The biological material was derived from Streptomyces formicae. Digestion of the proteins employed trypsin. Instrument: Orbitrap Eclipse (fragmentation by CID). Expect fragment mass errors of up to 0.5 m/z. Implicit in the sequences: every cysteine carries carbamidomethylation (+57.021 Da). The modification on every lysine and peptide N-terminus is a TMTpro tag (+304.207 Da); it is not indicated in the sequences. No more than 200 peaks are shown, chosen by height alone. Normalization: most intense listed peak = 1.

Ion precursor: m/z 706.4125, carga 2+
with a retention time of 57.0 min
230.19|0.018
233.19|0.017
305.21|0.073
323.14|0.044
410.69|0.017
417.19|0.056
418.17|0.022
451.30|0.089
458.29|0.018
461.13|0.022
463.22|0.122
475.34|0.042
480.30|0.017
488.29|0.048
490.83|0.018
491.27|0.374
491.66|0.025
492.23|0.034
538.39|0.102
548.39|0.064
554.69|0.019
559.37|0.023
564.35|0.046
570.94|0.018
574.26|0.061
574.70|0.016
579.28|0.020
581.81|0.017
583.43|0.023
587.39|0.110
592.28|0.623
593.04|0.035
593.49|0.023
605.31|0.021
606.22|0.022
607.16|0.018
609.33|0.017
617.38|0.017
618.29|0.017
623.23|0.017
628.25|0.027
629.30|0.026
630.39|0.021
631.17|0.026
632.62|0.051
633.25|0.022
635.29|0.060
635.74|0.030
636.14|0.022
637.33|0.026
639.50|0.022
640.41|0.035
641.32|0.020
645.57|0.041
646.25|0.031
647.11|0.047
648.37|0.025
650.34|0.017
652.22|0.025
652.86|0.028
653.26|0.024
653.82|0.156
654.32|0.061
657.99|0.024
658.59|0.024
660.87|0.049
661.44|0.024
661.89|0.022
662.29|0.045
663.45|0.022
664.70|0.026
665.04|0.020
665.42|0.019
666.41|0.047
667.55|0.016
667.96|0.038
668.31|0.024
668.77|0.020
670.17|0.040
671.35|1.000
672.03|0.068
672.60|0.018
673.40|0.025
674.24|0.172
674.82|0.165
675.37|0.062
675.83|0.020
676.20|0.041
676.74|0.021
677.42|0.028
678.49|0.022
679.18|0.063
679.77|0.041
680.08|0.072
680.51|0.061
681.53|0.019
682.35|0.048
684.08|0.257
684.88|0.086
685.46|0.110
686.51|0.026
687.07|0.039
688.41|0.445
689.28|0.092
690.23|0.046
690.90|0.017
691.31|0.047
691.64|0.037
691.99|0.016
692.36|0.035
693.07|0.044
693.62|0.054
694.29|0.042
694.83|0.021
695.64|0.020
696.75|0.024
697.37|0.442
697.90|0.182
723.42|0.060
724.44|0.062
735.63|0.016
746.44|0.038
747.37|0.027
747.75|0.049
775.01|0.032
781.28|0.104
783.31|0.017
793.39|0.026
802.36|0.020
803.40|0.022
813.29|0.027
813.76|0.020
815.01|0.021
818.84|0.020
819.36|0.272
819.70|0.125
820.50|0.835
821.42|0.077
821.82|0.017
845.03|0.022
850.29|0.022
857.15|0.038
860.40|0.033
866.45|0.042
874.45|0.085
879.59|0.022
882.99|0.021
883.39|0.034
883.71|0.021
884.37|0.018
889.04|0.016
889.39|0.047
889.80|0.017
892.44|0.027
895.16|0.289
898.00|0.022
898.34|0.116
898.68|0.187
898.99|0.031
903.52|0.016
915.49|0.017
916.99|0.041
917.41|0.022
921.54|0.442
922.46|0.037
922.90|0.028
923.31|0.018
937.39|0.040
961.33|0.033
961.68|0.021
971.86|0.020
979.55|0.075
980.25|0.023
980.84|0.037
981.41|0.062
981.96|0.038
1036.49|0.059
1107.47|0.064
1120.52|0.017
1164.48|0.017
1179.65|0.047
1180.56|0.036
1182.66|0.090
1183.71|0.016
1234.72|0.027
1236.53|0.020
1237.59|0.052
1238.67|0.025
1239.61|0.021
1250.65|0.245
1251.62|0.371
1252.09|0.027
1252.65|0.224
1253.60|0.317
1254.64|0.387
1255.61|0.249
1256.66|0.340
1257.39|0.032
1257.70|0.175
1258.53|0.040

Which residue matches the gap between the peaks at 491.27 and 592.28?
The difference is 101.01, which corresponds to threonine (T), residue mass 101.05.

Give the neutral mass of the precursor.
Result 1410.810 Da; calc: (m/z − 1.00728) × 2.

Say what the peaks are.
| m/z | ion |
|---|---|
| 451.30 | y1+ |
| 538.39 | y2+ |
| 666.41 | y3+ |
| 723.42 | y4+ |
| 820.50 | y5+ |
| 921.54 | y6+ |
| 491.27 | b1+ |
| 592.28 | b2+ |
| 746.44 | b4+ |
| 874.45 | b5+ |
| 671.35 | b3-H2O+ |
| 463.22 | a1+ |
| 564.35 | a2+ |
| 661.44 | a3+ |
| 697.37 | precursor-H2O++ |
| 667.55 | y3+ M+1 |
| 821.42 | y5+ M+1 |
| 922.46 | y6+ M+1 |

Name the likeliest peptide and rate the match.
  WTPGQSK	98%